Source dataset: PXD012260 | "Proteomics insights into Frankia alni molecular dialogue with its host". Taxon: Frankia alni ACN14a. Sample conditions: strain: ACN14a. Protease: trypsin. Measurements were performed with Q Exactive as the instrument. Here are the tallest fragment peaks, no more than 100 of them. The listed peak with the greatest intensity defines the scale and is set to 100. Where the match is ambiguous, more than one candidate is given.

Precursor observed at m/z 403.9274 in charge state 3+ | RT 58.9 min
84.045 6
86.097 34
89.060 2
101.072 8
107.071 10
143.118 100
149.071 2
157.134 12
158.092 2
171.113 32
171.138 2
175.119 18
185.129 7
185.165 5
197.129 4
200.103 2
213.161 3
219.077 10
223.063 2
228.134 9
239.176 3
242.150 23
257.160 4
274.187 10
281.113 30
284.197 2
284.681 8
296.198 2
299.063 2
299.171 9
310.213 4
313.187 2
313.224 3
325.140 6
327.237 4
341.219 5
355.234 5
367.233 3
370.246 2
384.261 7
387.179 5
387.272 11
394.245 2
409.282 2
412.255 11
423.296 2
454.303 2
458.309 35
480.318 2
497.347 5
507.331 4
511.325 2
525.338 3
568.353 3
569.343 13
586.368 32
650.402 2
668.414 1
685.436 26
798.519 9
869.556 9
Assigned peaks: y1 +R = 175.119, y2 +V = 274.187, y3 +L = 387.272, y4 +A = 458.309, y5 +Q = 586.368, y6 +V = 685.436, y7 +I = 798.519, y8 +A = 869.556, b2 +GI = 171.113, b3 +G = 228.134, b4 +L = 341.219, b5 +A = 412.255, b6 +I = 525.338, y1-NH3 = 158.092, y2-NH3 = 257.160, y3-NH3 = 370.246, y5-NH3 = 569.343, y6-NH3 = 668.414, b5-H2O = 394.245, b6-H2O = 507.331, a2 = 143.118, a4 = 313.224, a5 = 384.261, a6 = 497.347, int LA-CO = 157.134, int LA = 185.129, int IV-CO = 185.165, int QA = 200.103, int IV = 213.161, int GLA = 242.150, int IGL = 284.197, int VQA = 299.171, int QAL = 313.187, int IGLA = 355.234, imm Q-NH3 = 84.045, imm L/I = 86.097, imm Q = 101.072
Likeliest peptide: GIGLAIVQALVR
Probability correct: 99%
Alternatives: none close
Modified residues: none | Chemical formula: C55H100N16O14 | Calculated monoisotopic mass: 1208.7605 Da | Error: -0.1 ppm | Explained intensity: 81% | Bond coverage: 10 of 11 | Species: Frankia alni | Stretches of unproven order: G1-I2